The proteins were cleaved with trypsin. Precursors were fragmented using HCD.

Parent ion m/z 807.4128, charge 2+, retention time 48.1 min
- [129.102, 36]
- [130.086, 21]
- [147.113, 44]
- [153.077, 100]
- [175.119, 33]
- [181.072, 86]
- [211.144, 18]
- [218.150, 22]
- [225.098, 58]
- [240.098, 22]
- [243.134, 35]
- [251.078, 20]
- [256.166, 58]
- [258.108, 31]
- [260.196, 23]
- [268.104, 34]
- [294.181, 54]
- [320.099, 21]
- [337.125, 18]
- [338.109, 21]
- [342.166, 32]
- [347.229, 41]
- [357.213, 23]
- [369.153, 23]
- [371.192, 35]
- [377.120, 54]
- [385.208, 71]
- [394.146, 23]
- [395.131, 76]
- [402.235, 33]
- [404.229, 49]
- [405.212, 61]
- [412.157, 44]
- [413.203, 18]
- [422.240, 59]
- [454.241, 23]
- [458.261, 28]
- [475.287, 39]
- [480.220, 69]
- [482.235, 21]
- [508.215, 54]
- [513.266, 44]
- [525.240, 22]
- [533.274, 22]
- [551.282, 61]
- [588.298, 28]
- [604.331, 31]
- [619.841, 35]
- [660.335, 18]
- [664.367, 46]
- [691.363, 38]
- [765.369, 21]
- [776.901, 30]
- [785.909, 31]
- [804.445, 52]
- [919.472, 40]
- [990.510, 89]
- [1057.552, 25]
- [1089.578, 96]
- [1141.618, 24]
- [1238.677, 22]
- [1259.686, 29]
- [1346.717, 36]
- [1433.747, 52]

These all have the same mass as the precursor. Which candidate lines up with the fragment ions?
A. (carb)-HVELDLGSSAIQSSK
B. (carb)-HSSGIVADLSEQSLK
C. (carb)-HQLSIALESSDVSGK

B, (carb)-HSSGIVADLSEQSLK.

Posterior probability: 99%
Identified fragments: [(153.08, "a1"), (1089.58, "y10"), (990.51, "y9"), (181.07, "b1"), (1433.75, "y14"), (804.45, "y7"), (147.11, "y1"), (412.16, "b4"), (347.23, "y3"), (919.47, "y8"), (475.29, "y4"), (691.36, "y6"), (129.10, "y1-H2O"), (1346.72, "y13"), (268.10, "b2"), (604.33, "y5"), (1259.69, "y12"), (458.26, "y4-NH3"), (394.15, "b4-H2O"), (260.20, "y2"), (357.21, "internal-SGIV"), (525.24, "b5"), (130.09, "y1-NH3"), (337.13, "b3-H2O")]